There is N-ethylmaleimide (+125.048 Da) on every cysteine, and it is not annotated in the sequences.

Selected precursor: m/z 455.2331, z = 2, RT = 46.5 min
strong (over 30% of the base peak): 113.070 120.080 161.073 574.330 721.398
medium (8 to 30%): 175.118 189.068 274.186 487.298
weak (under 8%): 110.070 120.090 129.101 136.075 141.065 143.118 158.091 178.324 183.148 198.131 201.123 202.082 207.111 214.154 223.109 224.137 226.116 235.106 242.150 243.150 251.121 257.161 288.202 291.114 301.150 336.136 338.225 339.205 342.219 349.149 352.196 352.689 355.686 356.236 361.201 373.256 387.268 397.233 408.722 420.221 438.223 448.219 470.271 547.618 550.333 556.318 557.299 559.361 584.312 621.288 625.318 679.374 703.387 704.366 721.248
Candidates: {"GMFSNVVR": "99%"}
PTMs: none
Monoisotopic mass: 908.4538 Da
Precursor mass error: -2.4 ppm
Matched intensity: 74%
Backbone bonds with an ion: 6 of 7
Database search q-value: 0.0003
Observed mass: 908.452 Da
Annotated peaks: 120.080 (immonium F), 158.091 (y1-NH3), 161.073 (a2), 175.118 (y1), 189.068 (b2), 202.082 (SN internal), 207.111 (FS-CO internal), 235.106 (FS internal), 257.161 (y2-NH3), 274.186 (y2), 301.150 (SNV internal), 336.136 (b3), 349.149 (FSN internal), 352.196 (y6-H2O^2+), 352.689 (y6-NH3^2+), 361.201 (y6^2+), 373.256 (y3), 448.219 (FSNV internal), 470.271 (y4-NH3), 487.298 (y4), 556.318 (y5-H2O), 557.299 (y5-NH3), 574.330 (y5), 703.387 (y6-H2O), 704.366 (y6-NH3), 721.398 (y6)

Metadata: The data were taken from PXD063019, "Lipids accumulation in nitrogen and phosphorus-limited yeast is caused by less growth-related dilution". Organisms in this study: Yarrowia lipolytica and Rhodotorula toruloides. Sample conditions: strain: IFO0880; material: cells; method: label-free data-dependent acquisition, Orbitrap Fusion Lumos. Enzymatic digestion was performed using trypsin. Precursors were fragmented using HCD.